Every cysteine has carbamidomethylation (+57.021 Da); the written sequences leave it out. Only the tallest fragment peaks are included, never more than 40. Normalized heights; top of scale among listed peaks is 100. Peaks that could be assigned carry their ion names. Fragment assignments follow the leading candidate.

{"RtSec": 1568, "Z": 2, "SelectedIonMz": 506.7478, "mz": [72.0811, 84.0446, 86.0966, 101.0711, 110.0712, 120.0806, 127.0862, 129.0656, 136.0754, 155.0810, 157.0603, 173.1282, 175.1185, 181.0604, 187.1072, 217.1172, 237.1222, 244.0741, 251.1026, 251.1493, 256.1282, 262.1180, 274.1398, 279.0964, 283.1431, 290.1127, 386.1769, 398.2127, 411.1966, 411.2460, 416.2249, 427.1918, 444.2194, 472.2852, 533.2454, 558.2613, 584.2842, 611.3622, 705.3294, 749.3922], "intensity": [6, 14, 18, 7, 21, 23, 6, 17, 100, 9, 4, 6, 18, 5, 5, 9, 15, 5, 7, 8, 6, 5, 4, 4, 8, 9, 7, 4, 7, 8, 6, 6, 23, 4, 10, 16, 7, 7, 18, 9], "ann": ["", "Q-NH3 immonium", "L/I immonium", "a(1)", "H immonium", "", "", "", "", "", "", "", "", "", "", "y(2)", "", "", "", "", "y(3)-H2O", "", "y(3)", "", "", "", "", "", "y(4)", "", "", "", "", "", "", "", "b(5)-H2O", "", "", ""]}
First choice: QCSILHGPT
ID confidence: 0.55
Could also be: -
Precursor neutral mass: 1011.481 Da

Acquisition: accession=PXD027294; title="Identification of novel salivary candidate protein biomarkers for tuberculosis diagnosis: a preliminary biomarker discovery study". Sample from Homo sapiens. The sample: material: saliva. The proteins underwent trypsin digestion. MS instrument: Q Exactive | fragmentation: HCD.